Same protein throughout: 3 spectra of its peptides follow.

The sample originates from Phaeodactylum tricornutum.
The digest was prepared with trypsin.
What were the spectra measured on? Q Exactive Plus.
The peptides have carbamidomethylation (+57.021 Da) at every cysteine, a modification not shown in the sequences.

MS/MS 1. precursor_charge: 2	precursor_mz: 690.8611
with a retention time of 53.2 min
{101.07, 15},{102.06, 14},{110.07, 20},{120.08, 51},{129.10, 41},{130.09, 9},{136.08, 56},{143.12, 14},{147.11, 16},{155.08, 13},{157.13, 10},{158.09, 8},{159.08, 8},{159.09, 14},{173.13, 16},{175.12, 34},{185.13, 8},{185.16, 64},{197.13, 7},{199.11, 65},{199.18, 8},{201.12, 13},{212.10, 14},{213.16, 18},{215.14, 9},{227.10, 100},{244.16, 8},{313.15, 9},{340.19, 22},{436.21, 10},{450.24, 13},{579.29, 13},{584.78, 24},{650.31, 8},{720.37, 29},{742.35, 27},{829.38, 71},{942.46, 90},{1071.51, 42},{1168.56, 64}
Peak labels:
y_1 +R 175.12
y_3 +QF 450.24
y_4 +E 579.29
y_5 +Y 742.35
y_6 +S 829.38
y_7 +L 942.46
y_8 +E 1071.51
y_9 +P 1168.56
y_9(2+) 584.78
b_2 +VI 213.16
y_1-NH3 158.09
a_2 185.16
internal LS-CO 173.13
internal PE-CO 199.11
internal LS 201.12
internal PE 227.10
internal IPE 340.19
imm Q 101.07
imm E 102.06
imm F 120.08
imm Y 136.08
Matches: {"VIPELSYEQFR": "confident"}

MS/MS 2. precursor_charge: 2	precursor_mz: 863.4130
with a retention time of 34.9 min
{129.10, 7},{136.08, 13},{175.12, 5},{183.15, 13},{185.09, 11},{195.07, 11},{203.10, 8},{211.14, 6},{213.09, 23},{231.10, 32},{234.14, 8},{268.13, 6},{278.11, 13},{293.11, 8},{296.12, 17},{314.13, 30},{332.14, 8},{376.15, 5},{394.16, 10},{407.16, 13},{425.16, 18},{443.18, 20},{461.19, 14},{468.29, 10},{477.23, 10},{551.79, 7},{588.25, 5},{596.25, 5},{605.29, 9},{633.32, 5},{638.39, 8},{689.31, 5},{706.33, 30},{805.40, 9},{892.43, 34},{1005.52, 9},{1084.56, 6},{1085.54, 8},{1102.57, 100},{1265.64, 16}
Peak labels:
y_2 +SK 234.14
y_4 +NE 477.23
y_5 +Q 605.29
y_6 +T 706.33
y_7 +V 805.40
y_8 +S 892.43
y_9 +I 1005.52
y_10 +P 1102.57
y_10(2+) 551.79
y_11 +Y 1265.64
y_11(2+) 633.32
b_2 +ET 231.10
b_3 +T 332.14
b_4 +E 461.19
y_1-H2O 129.10
y_5-NH3 588.25
y_6-NH3 689.31
y_10-H2O 1084.56
y_10-NH3 1085.54
b_2-H2O 213.09
b_3-H2O 314.13
b_4-H2O 443.18
a_2 203.10
internal PI-CO 183.15
internal PI 211.14
internal EY 293.11
internal TEY-H2O 376.15
internal TEY 394.16
imm Y 136.08
Matches: {"ETTEYPISVTQNESK": "confident"}

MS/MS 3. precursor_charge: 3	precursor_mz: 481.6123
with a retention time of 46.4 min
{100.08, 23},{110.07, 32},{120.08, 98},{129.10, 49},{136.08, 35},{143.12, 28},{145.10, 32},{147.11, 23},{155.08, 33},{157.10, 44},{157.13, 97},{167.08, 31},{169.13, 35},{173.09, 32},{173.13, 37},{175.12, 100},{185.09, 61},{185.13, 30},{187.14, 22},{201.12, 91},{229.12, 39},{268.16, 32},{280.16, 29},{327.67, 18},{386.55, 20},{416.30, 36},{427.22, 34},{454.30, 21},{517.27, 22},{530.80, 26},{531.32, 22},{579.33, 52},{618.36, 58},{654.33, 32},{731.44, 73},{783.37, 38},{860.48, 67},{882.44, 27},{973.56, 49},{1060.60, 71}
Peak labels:
y_1 +R 175.12
y_3 +LK 416.30
y_4 +D 531.32
y_5 +S 618.36
y_6 +L 731.44
y_7 +E 860.48
y_8 +L 973.56
y_9 +S 1060.60
y_9(2+) 530.80
y_10(2+) +P 579.33
y_10(3+) 386.55
b_2 +AT 173.09
b_2-H2O 155.08
b_3-H2O 268.16
a_2 145.10
internal PS-CO 157.10
internal PS-H2O 167.08
internal SL-CO 173.13
internal PS 185.09
internal SL 201.12
internal DL 229.12
internal PSLE 427.22
Matches: {"ATIPSLELSDLKR": "confident"}

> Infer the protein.
Peptidase M16C associated domain-containing protein (PHATRDRAFT_232, B7FSD7).

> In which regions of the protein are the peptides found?
VIPELSYEQFR (192-202), ATIPSLELSDLKR (513-525), ETTEYPISVTQNESK (526-540).

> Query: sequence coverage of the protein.
In residues: 39 of 986, or 4%.